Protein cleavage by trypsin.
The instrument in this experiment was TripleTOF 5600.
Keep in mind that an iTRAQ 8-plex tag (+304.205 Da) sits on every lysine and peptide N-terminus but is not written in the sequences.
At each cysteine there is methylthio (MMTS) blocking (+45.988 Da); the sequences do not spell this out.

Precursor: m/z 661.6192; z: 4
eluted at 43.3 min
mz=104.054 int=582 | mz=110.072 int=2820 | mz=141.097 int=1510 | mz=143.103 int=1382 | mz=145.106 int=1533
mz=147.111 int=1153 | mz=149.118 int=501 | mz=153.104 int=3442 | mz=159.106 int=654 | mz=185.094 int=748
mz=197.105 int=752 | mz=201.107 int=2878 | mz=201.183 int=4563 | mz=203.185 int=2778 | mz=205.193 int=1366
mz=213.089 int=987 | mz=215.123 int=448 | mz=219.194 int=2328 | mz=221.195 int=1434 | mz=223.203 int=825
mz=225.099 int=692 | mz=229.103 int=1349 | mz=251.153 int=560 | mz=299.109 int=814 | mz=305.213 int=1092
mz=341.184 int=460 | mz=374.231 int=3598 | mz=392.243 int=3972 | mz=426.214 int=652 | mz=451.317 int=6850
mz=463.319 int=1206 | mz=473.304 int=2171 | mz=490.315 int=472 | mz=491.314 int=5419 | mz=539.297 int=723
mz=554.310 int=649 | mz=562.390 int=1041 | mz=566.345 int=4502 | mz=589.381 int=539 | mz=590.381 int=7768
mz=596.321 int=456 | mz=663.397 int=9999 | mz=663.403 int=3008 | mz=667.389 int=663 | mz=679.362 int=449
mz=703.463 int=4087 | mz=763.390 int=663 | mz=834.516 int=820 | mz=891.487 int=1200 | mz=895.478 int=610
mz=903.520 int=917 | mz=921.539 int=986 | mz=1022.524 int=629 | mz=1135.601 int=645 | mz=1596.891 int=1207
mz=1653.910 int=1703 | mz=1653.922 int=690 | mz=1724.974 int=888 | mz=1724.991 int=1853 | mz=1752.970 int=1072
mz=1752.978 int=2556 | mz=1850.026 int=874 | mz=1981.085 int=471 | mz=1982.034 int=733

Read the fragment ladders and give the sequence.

Precursor: m/z 661.6192; charge: 4+; neutral mass: 2642.448 Da.

We read the y series from the C-terminus, starting from water plus a proton (19.018):
y1 451.317: +432.299 = K(+304.21)
y2 566.345: +115.028 = D
y3 663.397: +97.052 = P
y5 891.487: +228.090 = a gap that may be M + P, or N + N (this step gives no order)
Subtract the last y ion from the whole peptide (MH+): 1751.97 = residues left unassigned

b ions: N-terminus first, starting mass one proton (1.007):
b1 392.243: +391.236 = S with the terminal +304.21
b2 491.314: +99.071 = V
b3 590.381: +99.067 = V
b4 703.463: +113.082 = L/I
b5 834.516: +131.053 = M
b6 921.539: +87.023 = S
b 1596.891: +675.352 = residues left unassigned
b 1653.910: +57.019 = G
b 1752.970: +99.060 = V
b 1850.026: +97.056 = P
b 1981.085: +131.059 = M
Between the last b ion and the whole peptide (MH+ - H2O): 644.36 = residues left unassigned

The steps fix SVVLMS[gap 675.352]GVPMPDK, where a mass stands for residues that they leave open. Any L could be I.

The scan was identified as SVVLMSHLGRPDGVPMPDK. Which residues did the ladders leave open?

675.352: HLGRPD, 675.345 by calculation
Peptide mass: 2642.450 Da (calculated).

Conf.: 99%
Peaks accounted for: 104.05: M immonium, 110.07: H immonium, 185.09: PD-CO internal, 197.11: SH-CO internal, 201.11: PM-CO internal, 213.09: PD internal, 225.10: SH internal, 229.10: PM internal, 251.15: HL internal, 305.21: intact tag, 392.24: b1, 451.32: y1, 463.32: a2, 473.30: b2-H2O, 491.31: b2, 562.39: a3, 566.35: y2, 590.38: b3, 663.40: y3, 703.46: b4, 834.52: b5, 891.49: y5, 903.52: b6-H2O, 921.54: b6, 1596.89: b12, 1653.91: b13, 1724.97: a14, 1752.97: b14, 1850.03: b15, 1981.09: b16